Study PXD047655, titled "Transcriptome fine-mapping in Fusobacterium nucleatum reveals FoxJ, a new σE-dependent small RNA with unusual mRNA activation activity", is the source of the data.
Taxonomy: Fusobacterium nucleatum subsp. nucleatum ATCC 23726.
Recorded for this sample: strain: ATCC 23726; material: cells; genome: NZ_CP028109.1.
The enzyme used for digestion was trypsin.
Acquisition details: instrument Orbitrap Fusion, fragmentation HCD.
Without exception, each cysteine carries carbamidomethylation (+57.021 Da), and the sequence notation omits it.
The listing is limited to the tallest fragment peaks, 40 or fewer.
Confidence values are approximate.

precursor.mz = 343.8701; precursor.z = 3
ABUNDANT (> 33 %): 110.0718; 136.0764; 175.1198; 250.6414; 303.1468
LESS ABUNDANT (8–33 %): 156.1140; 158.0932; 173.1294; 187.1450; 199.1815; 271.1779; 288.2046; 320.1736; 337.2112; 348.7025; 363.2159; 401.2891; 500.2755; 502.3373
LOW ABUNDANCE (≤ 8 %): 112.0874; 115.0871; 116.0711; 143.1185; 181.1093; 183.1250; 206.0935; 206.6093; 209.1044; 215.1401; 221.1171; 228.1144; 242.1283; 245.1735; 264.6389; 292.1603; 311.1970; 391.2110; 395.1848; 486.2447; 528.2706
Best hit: YRAHTLLR (99%)
Theoretical neutral mass: 1028.5879 Da
Precursor mass error: +0.5 ppm
Cleavages seen: 6 of 7
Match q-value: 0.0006
Observed mass: 1028.588 Da
Order not fixed by the main ion series: Y1-R2
Annotation: 110.0718 -> immonium H; 112.0874 -> immonium R-NH3; 136.0764 -> immonium Y; 158.0932 -> y1-NH3; 175.1198 -> y1; 181.1093 -> AH-CO internal; 187.1450 -> TL-CO internal; 209.1044 -> AH internal; 215.1401 -> TL internal; 264.6389 -> b4(2+); 271.1779 -> y2-NH3; 288.2046 -> y2; 303.1468 -> b2-NH3; 311.1970 -> y5-H2O(2+); 320.1736 -> b2; 363.2159 -> a3; 391.2110 -> b3; 401.2891 -> y3; 500.2755 -> a4; 502.3373 -> y4; 528.2706 -> b4